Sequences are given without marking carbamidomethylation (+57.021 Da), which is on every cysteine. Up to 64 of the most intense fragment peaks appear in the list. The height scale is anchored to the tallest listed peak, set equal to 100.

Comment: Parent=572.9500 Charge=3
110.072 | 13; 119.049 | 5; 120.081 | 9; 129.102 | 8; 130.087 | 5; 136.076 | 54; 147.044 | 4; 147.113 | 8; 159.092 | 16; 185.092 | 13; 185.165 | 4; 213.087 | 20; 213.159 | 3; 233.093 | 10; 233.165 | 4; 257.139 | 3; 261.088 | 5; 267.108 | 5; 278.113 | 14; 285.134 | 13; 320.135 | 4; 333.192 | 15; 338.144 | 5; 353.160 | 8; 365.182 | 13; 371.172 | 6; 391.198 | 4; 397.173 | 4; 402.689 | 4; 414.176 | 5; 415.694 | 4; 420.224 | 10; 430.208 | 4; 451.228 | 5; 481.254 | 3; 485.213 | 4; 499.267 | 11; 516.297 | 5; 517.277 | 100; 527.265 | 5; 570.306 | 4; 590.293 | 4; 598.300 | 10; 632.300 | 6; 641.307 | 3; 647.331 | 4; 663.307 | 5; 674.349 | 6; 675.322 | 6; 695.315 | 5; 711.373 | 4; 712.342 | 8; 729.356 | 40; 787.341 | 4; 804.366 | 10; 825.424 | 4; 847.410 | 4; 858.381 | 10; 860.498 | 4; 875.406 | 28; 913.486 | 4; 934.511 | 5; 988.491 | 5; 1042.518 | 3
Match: YNLFHEAIPDPSWK 0.99
Elemental formula: C82H113N19O22
Error: -1.5 ppm
Bond coverage: 12 of 13
Protein's organism: Homo sapiens
Measured neutral mass: 1715.828 Da
Fragment assignments:
m/z 110.072: imm H
m/z 120.081: imm F
m/z 129.102: y1-H2O
m/z 130.087: y1-NH3
m/z 136.076: imm Y
m/z 147.113: y1
m/z 159.092: imm W
m/z 185.092: int PS
m/z 213.087: int PD
m/z 257.139: int FH-CO
m/z 261.088: b2-NH3
m/z 267.108: int HE
m/z 278.113: b2
m/z 285.134: int FH
m/z 320.135: int HEA-H2O
m/z 333.192: y2
m/z 338.144: int HEA
m/z 353.160: int PSW-H2O
m/z 365.182: y6^2
m/z 371.172: int PSW
m/z 391.198: b3
m/z 397.173: int PDPS
m/z 402.689: b6^2
m/z 414.176: int FHE
m/z 420.224: y3
m/z 451.228: int HEAI
m/z 485.213: int FHEA
m/z 499.267: y4-H2O
m/z 517.277: y4
m/z 527.265: int LFHE
m/z 590.293: y10^2
m/z 632.300: y5
m/z 647.331: a5
m/z 675.322: b5
m/z 729.356: y6
m/z 787.341: b6-NH3
m/z 804.366: b6
m/z 847.410: a7
m/z 858.381: b7-NH3
m/z 875.406: b7
m/z 913.486: y8
m/z 988.491: b8
m/z 1042.518: y9

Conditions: The sample is from Homo sapiens. Peptides were fragmented with HCD.